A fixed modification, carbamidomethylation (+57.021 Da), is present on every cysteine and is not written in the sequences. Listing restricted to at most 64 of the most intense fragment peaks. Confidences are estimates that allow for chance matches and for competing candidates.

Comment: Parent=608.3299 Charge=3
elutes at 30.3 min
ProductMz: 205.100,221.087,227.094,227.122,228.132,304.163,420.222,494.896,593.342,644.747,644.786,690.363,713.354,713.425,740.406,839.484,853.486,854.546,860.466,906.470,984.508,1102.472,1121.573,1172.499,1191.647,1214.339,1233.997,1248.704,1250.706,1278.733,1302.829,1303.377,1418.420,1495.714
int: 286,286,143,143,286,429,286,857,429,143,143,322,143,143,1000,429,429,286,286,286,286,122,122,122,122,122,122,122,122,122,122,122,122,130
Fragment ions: {"b2": 205.10, "b3": 304.16, "b8²⁺": 420.22, "y5": 593.34, "y6": 740.41, "y7": 853.49, "y8": 984.51, "y9": 1121.57}
Peptide call: FGVKNGVHMIFASFIR (prob. 0.90)
Modifications: none
Mass error: -1.8 ppm
Share of listed intensity explained: 38%
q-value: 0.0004
Residues whose order the peaks leave open: F1-G2, K4-V7, A12-R16

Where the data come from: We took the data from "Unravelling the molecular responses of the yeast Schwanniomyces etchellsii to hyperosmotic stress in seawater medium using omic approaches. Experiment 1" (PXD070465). Sample details: organism: Schwanniomyces etchellsii; strain: CECT 11406; material: yeast cells. Peptides were generated by digestion with trypsin. The instrument in this experiment was TripleTOF 6600+.